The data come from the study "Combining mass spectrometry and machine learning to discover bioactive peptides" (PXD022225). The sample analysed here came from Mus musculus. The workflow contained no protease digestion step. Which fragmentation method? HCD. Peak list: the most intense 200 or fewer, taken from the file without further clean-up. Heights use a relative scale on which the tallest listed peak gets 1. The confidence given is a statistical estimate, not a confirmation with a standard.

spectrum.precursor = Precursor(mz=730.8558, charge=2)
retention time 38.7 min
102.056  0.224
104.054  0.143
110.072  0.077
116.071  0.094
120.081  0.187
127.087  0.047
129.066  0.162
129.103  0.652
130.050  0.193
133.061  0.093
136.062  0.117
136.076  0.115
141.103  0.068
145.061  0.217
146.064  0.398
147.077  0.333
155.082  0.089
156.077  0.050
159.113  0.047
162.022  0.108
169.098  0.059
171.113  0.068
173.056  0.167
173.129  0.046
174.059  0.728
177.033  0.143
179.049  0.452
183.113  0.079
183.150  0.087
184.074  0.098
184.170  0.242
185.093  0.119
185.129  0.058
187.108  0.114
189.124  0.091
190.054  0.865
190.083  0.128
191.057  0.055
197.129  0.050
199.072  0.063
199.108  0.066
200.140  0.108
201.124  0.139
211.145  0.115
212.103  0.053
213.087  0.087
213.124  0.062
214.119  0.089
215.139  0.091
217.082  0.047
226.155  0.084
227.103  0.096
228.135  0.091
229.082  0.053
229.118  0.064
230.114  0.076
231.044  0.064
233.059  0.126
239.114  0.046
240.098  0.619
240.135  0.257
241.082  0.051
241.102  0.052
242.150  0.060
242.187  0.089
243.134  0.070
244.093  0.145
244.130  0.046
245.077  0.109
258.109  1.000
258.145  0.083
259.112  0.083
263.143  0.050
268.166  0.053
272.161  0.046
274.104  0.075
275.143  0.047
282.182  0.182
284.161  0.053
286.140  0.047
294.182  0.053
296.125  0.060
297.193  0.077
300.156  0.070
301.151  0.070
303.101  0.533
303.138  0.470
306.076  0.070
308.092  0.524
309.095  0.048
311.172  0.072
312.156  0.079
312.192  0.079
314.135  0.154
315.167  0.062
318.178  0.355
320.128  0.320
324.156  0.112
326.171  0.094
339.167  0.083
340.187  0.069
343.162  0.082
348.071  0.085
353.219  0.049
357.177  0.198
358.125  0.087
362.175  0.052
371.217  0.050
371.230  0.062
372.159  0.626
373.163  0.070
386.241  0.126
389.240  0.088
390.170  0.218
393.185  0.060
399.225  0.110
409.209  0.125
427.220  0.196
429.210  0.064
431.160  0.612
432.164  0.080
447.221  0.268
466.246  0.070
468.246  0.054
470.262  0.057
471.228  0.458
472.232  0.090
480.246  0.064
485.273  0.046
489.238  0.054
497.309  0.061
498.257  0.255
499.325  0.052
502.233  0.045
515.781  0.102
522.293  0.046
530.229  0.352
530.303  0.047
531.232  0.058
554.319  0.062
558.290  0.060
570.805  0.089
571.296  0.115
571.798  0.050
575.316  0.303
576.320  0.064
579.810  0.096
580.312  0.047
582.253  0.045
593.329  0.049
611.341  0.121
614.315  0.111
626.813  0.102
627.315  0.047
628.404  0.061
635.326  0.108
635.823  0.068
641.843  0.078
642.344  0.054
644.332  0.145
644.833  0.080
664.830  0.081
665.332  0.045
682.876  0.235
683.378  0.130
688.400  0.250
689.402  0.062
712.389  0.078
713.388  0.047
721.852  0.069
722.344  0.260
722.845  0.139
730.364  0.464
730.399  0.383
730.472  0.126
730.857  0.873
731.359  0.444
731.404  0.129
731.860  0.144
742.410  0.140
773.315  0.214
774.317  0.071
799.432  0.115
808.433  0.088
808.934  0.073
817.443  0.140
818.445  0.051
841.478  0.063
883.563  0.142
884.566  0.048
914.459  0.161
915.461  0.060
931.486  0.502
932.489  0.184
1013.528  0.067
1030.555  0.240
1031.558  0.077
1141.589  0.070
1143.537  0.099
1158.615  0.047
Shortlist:
- [Acetyl]-MEQVNELKEKGN 99%
Chemical formula: C60H101N17O23S
Error: -0.4 ppm
Share of listed intensity explained: 38%
From protein: Stress-induced-phosphoprotein 1 (Stip1, Q60864)
Location: 1-12
Species: Mus musculus
Neutral mass: 1459.697 Da
Interpreted peaks:
Imm-E: 102.056
Imm-M: 104.054
y1: 133.061
a1: 146.064
y2-NH3: 173.056
b1: 174.059
y2: 190.083
y3-NH3: 301.151
b2: 303.101
int(EKG): 315.167
y3: 318.178
int(EQV-H2O): 339.167
int(VNE): 343.162
int(ELK-H2O): 353.219
int(EQV): 357.177
int(ELK): 371.230
int(KEK): 386.241
y4-H2O: 429.210
b3: 431.160
b3 isotope: 432.164
y4: 447.221
y8++: 466.246
int(NELK): 485.273
int(LKEK): 499.325
a4: 502.233
y9++: 515.781
b4: 530.229
b4 isotope: 531.232
y5-NH3: 558.290
y10-H2O++: 570.805
y10-NH3++: 571.296
y10-NH3++ isotope: 571.798
y5: 575.316
y5 isotope: 576.320
y10++: 579.810
y10++ isotope: 580.312
y11-H2O++: 635.326
y11-H2O++ isotope: 635.823
y11++: 644.332
y11++ isotope: 644.833
b11++: 664.830
b11++ isotope: 665.332
y6: 688.400
y6 isotope: 689.402
precursor-H2O++: 721.852
precursor-NH3++: 722.344
precursor-NH3++ isotope: 722.845
precursor++: 730.857
precursor++ isotope: 731.359
precursor++ 2nd isotope: 731.860
b6: 773.315
b6 isotope: 774.317
y7-H2O: 799.432
y7: 817.443
y7 isotope: 818.445
y8-NH3: 914.459
y8-NH3 isotope: 915.461
y8: 931.486
y8 isotope: 932.489
y9-NH3: 1013.528
y9: 1030.555
y9 isotope: 1031.558
y10-NH3: 1141.589
b9: 1143.537
y10: 1158.615